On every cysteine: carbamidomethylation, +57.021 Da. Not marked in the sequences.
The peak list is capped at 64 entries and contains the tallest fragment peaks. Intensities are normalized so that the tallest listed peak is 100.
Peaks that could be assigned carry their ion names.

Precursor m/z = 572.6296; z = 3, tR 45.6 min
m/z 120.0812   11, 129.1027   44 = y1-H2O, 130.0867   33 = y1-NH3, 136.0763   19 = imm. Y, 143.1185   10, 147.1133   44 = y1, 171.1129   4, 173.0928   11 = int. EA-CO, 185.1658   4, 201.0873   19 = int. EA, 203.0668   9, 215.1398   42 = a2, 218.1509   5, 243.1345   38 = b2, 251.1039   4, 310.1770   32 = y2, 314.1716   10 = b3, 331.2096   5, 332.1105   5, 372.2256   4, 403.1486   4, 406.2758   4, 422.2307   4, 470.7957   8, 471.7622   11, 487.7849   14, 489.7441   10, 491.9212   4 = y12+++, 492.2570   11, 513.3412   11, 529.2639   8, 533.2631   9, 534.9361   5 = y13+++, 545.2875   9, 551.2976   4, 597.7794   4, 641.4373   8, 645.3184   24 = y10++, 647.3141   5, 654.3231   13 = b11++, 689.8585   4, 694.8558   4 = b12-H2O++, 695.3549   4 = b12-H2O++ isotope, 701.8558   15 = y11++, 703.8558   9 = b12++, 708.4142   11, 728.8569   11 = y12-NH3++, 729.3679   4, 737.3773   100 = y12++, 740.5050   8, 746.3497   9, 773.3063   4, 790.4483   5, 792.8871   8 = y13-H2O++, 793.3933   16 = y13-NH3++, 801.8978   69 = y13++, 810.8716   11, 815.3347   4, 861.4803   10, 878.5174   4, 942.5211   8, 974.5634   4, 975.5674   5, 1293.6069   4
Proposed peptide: IEALQRHENESVYK - 0.99
Modifications: none; Precursor error: +1.8 ppm; Bonds covered: 7 of 13; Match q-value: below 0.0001; Protein match: Importin subunit alpha-1 (Kpna2, P52293); Residues: 473-486; Taxon: Mus musculus; Order not fixed by the main ion series: Q5-S11

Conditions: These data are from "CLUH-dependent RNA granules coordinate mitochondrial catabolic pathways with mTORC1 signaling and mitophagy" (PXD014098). The sample was obtained from Mus musculus. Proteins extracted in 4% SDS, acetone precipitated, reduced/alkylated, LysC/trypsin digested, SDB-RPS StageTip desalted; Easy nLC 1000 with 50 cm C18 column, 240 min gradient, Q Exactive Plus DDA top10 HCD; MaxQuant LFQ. Conditions of this sample: material: primary hepatocytes; genotype: liver-specific Cluh knockout. Protease used: trypsin. The fragments were produced by HCD.